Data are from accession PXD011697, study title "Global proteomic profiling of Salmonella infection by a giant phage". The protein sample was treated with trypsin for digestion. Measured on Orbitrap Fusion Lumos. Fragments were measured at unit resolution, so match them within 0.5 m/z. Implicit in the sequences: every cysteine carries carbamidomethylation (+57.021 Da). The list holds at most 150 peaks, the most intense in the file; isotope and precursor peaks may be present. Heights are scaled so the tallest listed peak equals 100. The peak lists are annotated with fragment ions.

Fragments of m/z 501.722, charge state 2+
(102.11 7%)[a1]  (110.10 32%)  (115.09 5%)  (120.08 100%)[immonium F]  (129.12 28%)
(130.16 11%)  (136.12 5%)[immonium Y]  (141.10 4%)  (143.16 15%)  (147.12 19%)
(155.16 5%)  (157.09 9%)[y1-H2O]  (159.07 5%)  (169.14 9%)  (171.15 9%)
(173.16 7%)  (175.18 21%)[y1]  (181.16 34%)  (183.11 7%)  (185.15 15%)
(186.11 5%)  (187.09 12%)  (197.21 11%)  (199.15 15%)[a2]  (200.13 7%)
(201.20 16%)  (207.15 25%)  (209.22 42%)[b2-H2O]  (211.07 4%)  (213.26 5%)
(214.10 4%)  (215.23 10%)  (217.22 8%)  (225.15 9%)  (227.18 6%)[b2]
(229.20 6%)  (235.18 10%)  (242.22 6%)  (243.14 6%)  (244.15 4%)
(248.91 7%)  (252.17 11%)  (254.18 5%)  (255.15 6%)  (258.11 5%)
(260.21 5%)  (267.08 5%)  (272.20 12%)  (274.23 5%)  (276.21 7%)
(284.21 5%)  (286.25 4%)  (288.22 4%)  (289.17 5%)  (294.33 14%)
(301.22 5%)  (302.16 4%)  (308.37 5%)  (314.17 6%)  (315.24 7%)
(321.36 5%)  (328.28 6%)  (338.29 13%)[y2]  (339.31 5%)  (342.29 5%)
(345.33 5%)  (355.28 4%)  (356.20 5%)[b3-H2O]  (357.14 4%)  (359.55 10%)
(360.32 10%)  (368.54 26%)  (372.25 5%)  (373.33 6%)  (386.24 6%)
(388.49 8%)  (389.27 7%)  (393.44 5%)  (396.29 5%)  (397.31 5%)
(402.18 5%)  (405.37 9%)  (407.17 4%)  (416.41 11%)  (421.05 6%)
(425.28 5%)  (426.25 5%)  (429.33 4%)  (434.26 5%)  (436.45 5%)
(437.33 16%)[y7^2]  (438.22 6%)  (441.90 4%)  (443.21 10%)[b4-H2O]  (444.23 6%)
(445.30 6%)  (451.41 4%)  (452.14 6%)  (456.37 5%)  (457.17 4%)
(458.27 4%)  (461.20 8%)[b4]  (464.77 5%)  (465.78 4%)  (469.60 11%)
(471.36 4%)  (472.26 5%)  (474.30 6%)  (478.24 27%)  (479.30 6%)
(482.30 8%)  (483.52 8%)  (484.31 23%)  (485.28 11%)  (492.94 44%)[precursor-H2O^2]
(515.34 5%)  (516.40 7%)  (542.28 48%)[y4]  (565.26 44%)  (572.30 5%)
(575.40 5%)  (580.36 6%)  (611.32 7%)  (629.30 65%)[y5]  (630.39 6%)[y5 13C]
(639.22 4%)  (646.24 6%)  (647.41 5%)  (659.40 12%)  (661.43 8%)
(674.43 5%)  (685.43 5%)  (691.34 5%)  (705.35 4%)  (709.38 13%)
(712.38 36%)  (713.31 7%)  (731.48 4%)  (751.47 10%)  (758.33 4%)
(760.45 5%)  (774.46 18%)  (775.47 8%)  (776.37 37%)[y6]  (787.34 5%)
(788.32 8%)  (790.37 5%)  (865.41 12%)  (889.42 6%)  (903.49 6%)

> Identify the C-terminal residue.
R (arginine).

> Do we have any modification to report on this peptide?
Yes, oxidation on M6.

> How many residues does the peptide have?
8 residues long.

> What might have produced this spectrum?
1. EPFSGM[Oxidation]YR: almost certain

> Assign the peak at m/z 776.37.
m/z 776.37: y6, the last 6 residues (FSGMYR), charge 1+.

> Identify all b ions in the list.
b2 and b4.

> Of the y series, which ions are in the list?
y1, y2, y4, y5, y6 and y7.